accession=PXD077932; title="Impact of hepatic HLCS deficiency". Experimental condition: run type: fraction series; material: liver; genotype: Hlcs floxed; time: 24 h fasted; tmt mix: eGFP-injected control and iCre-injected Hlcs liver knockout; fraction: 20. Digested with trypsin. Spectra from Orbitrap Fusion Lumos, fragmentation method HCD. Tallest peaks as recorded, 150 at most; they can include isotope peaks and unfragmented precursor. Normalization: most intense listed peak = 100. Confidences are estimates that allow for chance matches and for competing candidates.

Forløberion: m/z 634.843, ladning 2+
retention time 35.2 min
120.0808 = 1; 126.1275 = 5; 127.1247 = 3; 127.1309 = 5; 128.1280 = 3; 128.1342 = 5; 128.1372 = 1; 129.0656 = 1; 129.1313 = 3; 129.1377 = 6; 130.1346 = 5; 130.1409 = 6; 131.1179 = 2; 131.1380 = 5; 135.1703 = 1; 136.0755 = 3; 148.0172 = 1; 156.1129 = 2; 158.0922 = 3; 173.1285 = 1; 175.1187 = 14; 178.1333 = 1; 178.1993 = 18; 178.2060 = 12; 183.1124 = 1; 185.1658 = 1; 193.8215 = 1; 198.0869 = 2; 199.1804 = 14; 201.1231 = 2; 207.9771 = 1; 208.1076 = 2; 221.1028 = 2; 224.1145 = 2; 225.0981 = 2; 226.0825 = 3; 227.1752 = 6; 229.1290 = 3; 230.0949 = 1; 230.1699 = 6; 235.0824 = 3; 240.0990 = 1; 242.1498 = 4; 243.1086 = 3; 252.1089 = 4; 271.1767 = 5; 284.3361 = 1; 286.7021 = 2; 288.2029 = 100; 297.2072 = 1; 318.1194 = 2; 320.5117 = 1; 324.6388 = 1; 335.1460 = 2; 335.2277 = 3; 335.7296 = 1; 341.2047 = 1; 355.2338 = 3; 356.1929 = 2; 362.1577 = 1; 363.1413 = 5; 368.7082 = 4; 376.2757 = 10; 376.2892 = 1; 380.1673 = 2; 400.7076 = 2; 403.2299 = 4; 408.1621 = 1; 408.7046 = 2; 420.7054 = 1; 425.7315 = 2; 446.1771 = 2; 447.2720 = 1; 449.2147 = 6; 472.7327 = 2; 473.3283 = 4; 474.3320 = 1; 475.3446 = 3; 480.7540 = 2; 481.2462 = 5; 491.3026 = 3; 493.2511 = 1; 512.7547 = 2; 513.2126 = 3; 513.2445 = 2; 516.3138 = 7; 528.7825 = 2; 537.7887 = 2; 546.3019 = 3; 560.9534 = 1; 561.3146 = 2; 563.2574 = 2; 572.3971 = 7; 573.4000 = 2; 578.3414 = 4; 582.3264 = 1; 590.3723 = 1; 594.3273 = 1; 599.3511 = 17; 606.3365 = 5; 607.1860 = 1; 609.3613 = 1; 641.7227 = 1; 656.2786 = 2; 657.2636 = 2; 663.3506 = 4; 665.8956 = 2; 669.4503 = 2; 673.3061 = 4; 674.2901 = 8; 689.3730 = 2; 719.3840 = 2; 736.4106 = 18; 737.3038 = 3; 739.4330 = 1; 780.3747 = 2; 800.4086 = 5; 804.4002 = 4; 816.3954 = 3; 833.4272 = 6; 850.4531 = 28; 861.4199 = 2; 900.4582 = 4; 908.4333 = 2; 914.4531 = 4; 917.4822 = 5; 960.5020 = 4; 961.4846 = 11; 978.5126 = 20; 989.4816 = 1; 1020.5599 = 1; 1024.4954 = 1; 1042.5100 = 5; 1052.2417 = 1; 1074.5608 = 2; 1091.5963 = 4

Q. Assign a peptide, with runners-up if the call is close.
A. ILQNHM(+15.99)LDLR
Estimated probability: 99%

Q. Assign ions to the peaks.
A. 175.1187 is y1 | 288.2029 is y2 | 403.2299 is y3 | 516.3138 is y4 | 663.3506 is y5 | 800.4086 is y6 | 400.7076 is y6++ | 914.4531 is y7 | 1042.5100 is y8 | 227.1752 is b2 | 355.2338 is b3 | 606.3365 is b5 | 158.0922 is y1-NH3 | 271.1767 is y2-NH3 | 599.3511 is y5-CH4SO | 736.4106 is y6-CH4SO | 368.7082 is y6-CH4SO++ | 850.4531 is y7-CH4SO | 449.2147 is y7-NH3++ | 978.5126 is y8-CH4SO | 1024.4954 is y8-H2O | 512.7547 is y8-H2O++ | 513.2445 is y8-NH3++ | 1091.5963 is y9-CH4SO | 689.3730 is b6-CH4SO | 917.4822 is b8-CH4SO | 199.1804 is a2 | 578.3414 is a5 | 356.1929 is internal LQN | 380.1673 is internal QNH | 493.2511 is internal LQNH | 513.2126 is internal HM(+15.99)LD | 126.1275 is tag reporter | 127.1247 is tag reporter | 127.1309 is tag reporter | 128.1280 is tag reporter | 128.1342 is tag reporter | 128.1372 is tag reporter | 129.1313 is tag reporter | 129.1377 is tag reporter | 130.1346 is tag reporter | 130.1409 is tag reporter | 131.1380 is tag reporter

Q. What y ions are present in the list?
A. y1, y2, y3, y4, y5, y6, y7 and y8.

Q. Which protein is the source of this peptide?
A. Glucokinase regulatory protein (Gckr, Q91X44), residues 500 to 509.

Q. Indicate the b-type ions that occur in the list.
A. b2, b3 and b5.